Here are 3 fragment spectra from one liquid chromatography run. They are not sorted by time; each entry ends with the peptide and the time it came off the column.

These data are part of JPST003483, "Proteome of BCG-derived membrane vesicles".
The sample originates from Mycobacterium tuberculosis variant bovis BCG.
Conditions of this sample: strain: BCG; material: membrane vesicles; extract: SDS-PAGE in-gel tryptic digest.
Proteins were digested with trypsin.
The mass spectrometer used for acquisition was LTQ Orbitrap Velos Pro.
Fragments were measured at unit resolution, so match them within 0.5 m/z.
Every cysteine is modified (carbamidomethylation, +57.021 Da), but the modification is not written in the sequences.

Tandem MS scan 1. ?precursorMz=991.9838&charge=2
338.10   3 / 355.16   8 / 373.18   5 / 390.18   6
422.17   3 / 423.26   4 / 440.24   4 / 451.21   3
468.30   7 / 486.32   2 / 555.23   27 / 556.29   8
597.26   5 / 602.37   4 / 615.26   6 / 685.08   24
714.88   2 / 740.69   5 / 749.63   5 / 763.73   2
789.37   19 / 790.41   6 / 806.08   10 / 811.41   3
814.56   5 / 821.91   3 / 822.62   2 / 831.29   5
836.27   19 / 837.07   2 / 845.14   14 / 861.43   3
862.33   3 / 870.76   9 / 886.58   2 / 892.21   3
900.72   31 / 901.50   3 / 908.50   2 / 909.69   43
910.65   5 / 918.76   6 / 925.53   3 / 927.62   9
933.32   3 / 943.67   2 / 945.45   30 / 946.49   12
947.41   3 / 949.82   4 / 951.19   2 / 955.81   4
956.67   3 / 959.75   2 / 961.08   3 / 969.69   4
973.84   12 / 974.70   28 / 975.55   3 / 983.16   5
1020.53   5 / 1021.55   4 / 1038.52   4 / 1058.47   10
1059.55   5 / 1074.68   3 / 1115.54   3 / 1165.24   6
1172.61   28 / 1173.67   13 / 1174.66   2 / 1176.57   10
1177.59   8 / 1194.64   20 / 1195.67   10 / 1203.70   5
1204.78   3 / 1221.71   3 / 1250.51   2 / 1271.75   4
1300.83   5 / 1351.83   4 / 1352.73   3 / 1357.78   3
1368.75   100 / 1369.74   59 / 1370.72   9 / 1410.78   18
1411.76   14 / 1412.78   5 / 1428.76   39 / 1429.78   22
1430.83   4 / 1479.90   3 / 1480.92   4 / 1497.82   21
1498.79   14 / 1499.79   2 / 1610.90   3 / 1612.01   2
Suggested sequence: ENEIEPVNIRPHPYEF
Chance of being right: 99%
Peaks accounted for:
1368.75,y11
1369.74,y11 isotope
909.69,b15^2+
1428.76,b12
945.45,y7
1172.61,y9
555.23,y4
685.08,y11^2+
1429.78,b12 isotope
1497.82,y12
1194.64,b10
789.37,y6
1410.78,b12-H2O
1498.79,y12 isotope
845.14,b14^2+
1173.67,y9 isotope
946.49,y7 isotope
806.08,y13^2+
1195.67,b10 isotope
1176.57,b10-H2O
1058.47,y8
927.62,y15^2+
870.76,y14^2+
556.29,y4 isotope
355.16,b3-H2O
468.30,b4-H2O
615.26,b5
790.41,y6 isotope
1059.55,y8 isotope
1020.53,b9-H2O
597.26,b5-H2O
373.18,b3
1038.52,b9
440.24,y3-H2O
1271.75,y10
1610.90,y13
811.41,b7
925.53,b8
1612.01,y13 isotope
908.50,b8-NH3
486.32,b4
RT: 31.4 min

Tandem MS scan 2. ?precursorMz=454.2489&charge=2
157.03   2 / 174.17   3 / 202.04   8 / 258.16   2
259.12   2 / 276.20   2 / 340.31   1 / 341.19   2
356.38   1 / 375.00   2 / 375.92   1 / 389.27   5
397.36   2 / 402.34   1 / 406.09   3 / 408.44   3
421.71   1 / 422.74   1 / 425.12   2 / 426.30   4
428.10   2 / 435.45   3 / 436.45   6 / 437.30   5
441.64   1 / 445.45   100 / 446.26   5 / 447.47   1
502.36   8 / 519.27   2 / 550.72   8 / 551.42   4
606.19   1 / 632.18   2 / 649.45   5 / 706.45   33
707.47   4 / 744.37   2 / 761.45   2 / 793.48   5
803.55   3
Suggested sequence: NSGFILEK
Chance of being right: 99%
Peaks accounted for:
445.45,p-H2O^2+
706.45,y6
202.04,b2
502.36,y4
649.45,y5
793.48,y7
707.47,y6 isotope
406.09,b4
174.17,a2
258.16,y2-H2O
744.37,b7-NH3
276.20,y2
761.45,b7
519.27,b5
RT: 33.6 min

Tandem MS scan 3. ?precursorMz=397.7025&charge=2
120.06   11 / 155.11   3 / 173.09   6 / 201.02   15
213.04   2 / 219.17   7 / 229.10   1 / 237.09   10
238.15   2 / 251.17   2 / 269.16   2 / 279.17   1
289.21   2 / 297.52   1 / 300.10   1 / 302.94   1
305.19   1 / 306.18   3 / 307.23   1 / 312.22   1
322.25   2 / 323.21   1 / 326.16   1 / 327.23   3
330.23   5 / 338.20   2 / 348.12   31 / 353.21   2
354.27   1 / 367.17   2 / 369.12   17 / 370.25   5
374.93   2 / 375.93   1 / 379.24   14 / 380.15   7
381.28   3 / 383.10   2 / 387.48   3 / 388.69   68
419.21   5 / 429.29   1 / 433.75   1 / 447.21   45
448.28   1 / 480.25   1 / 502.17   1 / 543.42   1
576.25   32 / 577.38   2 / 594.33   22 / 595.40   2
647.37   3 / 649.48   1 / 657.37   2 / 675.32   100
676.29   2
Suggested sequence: AEFVEVT
Chance of being right: 98%
Peaks accounted for:
675.32,b6
388.69,p-H2O^2+
447.21,y4
576.25,b5
348.12,y3 or b3
594.33,y5
201.02,b2
219.17,y2
173.09,a2
419.21,a4
647.37,a6
595.40,y5 isotope
577.38,b5 isotope
676.29,b6 isotope
448.28,y4 isotope
RT: 29.2 min